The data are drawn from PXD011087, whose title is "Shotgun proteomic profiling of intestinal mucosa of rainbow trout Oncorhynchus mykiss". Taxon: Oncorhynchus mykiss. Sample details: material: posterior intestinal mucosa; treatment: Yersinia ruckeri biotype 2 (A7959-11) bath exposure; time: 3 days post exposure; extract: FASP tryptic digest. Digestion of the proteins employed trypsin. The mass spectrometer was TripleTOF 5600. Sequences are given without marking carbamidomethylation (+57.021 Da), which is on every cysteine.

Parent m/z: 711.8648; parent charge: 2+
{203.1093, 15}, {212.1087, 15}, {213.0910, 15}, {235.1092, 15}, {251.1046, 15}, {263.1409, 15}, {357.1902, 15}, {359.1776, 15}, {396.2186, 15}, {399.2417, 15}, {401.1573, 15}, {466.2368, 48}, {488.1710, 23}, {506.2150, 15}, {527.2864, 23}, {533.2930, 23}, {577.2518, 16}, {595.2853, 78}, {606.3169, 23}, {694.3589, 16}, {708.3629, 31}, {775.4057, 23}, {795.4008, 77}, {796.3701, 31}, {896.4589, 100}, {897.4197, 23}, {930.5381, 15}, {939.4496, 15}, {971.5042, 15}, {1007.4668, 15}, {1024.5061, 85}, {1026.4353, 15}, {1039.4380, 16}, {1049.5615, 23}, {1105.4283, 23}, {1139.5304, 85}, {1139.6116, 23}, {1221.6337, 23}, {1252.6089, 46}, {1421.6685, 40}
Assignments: 466.2368 y3, 595.2853 y4, 708.3629 y5, 795.4008 y6, 896.4589 y7, 1024.5061 y8, 1139.5304 y9, 1252.6089 y10, 527.2864 b5, 1007.4668 y8-NH3
Candidates, best first:
1. GIIDQTSLEQYR 99%
Mods: none; Calculated mass: 1421.7151 Da; Precursor error: -0.0 ppm; Intensity explained: 51%; Bonds covered: 8 of 11; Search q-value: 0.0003; Observed mass: 1421.715 Da; Residues whose order the peaks leave open: G1-I2, Q10-R12